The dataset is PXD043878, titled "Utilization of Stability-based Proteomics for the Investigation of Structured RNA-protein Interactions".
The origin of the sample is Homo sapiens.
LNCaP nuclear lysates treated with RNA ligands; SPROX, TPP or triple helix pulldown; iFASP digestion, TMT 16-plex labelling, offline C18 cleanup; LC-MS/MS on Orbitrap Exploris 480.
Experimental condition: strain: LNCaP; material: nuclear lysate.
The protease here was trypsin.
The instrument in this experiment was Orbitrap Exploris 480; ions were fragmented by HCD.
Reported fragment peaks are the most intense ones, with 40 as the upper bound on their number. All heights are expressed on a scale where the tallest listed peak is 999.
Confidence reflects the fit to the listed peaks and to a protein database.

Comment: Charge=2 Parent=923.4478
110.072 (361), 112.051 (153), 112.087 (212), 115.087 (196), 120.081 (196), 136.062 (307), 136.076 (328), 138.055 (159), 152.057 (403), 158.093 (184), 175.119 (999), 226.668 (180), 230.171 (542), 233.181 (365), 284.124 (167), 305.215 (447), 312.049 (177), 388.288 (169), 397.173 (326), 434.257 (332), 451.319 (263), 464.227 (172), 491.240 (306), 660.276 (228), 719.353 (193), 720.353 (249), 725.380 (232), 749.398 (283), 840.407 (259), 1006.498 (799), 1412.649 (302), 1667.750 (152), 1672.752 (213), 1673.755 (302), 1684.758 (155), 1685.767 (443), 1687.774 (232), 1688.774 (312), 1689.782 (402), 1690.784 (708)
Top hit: [TMTpro]-EYQDQETALSAMR - confident, 99%
Chemical formula: C71[13C]7H125N19[15N]2O28S | Theoretical neutral mass: 1844.8899 Da | Precursor mass error: -4.8 ppm | Explained intensity: 37% | Backbone bonds with an ion: 6 of 12 | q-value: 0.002 | Measured neutral mass: 1844.881 Da | Cleavage: one end was not made by the enzyme | Order not shown by the fragments: Y2-Q3, Q5-E6, T7-L9, S10-M12
Labelled peaks: 175.119 y1 | 1006.498 y9 | 305.215 intact tag | 434.257 b1 | 136.076 imm Y | 1412.649 y12 | 749.398 y7 | 840.407 b4 | 725.380 b3 | 112.087 imm R-NH3 | 158.093 y1-NH3 | 464.227 y4